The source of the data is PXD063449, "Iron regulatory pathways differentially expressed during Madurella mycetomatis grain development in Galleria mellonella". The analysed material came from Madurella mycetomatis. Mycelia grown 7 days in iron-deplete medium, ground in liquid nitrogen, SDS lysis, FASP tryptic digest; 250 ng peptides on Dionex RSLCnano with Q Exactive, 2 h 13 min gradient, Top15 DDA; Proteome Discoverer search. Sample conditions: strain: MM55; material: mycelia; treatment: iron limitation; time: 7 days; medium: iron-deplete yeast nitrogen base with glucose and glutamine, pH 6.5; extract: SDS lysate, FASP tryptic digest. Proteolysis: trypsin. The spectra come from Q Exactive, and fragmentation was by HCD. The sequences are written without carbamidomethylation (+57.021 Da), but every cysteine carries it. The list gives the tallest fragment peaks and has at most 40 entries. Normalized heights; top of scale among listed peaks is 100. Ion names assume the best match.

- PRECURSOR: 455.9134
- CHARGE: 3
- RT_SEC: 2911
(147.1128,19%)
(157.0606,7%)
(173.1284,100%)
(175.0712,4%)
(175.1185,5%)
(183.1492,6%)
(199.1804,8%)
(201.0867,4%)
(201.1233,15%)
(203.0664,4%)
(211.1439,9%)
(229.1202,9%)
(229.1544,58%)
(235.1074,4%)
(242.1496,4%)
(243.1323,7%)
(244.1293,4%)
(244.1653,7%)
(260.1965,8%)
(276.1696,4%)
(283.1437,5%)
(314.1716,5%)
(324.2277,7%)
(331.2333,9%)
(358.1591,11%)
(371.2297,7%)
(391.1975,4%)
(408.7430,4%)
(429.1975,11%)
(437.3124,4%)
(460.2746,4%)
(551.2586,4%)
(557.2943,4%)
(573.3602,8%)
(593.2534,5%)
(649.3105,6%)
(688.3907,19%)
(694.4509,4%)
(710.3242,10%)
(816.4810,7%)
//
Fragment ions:
- 147.1128: y_1
- 260.1965: y_2
- 331.2333: y_3
- 460.2746: y_4
- 573.3602: y_5
- 688.3907: y_6
- 816.4810: y_7
- 408.7430: y_7^2
- 201.1233: b_2
- 173.1284: a_2
- 175.0712: internal-SD-CO
- 201.0867: internal-EA
- 203.0664: internal-SD
- 229.1202: internal-DL
- 243.1323: internal-LE
- 244.1293: internal-KD
- 276.1696: internal-FK
- 314.1716: internal-LEA
- 358.1591: internal-DLE
- 391.1975: internal-DFK
- 429.1975: internal-DLEA
Suggested sequence: SLSDFKDLEALK (99%)
PTMs: none; Precursor mass error: -0.3 ppm; Intensity explained: 61%; Backbone bonds with an ion: 8 of 11; Protein match: Protein arg-6, mitochondrial (MMYC01_207292, A0A175VYM0); Protein positions: 340-351; Organism: Madurella mycetomatis; Precursor neutral mass: 1364.718 Da; Specificity: one end was not made by the enzyme; Residues whose order the peaks leave open: S1-L2, S3-F5